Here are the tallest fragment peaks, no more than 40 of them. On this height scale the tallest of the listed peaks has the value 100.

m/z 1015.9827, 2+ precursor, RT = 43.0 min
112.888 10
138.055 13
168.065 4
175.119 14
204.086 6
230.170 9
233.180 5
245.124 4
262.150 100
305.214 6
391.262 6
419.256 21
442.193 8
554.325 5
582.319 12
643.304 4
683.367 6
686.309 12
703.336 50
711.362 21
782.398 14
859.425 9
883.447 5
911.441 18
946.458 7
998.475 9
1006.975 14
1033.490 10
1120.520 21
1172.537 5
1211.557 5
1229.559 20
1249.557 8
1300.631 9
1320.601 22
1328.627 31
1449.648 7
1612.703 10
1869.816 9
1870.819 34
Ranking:
#1 [TMTpro]-NYEAESSSGVPGTADSR 99%
Theoretical neutral mass: 2029.9513 Da
Error: -0.2 ppm
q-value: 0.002
Organism: Homo sapiens
Precursor neutral mass: 2029.951 Da
Termini: one end was not made by the enzyme
Stretches of unproven order: P11-D15
Fragment assignments: 175.119 = y1 +R; 262.150 = y2 +S; 703.336 = y7; 859.425 = y9 +GV; 946.458 = y10 +S; 1033.490 = y11 +S; 1120.520 = y12 +S; 1249.557 = y13 +E; 1320.601 = y14 +A; 1449.648 = y15 +E; 1612.703 = y16 +Y; 419.256 = b1 +[TMTpro]-N; 582.319 = b2 +Y; 711.362 = b3 +E; 782.398 = b4 +A; 911.441 = b5 +E; 998.475 = b6 +S; 1172.537 = b8 +SS; 1229.559 = b9 +G; 1328.627 = b10 +V; 245.124 = y2-NH3; 686.309 = y7-NH3; 1211.557 = b9-H2O; 391.262 = a1; 554.325 = a2; 683.367 = a3; 883.447 = a5; 1300.631 = a10; 1006.975 = parent-H2O++; 442.193 = int(PGTAD); 305.214 = tag ion

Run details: This one is from Homo sapiens. The sample was digested using trypsin. The spectra come from Orbitrap Exploris 480, and fragmentation was by HCD.